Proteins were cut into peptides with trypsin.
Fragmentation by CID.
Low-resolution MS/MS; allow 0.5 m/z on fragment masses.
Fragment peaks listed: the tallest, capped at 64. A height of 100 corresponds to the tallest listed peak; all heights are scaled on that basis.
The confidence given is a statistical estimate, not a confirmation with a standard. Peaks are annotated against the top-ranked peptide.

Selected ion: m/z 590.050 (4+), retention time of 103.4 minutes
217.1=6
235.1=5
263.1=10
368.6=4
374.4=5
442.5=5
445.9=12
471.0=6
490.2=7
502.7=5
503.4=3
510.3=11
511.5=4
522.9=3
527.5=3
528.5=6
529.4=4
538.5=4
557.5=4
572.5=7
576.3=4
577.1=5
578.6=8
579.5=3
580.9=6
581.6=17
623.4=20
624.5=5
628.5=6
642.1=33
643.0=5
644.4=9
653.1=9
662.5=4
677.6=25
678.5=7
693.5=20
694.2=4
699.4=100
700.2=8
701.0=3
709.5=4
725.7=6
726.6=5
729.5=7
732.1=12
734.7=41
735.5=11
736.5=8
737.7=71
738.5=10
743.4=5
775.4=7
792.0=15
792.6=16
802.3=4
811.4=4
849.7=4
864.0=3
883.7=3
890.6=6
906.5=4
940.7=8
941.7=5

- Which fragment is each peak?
  y4	510.3
y5	623.4
y6	736.5
y7	883.7
y8	940.7
y11++	642.1
y12++	677.6
y13++	734.7
y14++	792.0
y19+++	699.4
b2	263.1
b6	662.5
b8	890.6
b8++	445.9
b10++	538.5
b12++	653.1
b13++	709.5
a2	235.1
y20+++ or b14++	737.7
y4 M+1	511.5
y5 M+1	624.5
y8 M+1	941.7

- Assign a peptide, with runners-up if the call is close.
  FDGKVDIDNADNIGFLIEHPK
Match confidence: 99%

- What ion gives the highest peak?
  The signal at m/z 699.4 is annotated y19+++: the last 19 residues (GKVDIDNADNIGFLIEHPK), charge 3+.

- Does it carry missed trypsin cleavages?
  Missed sites: 1, after K4.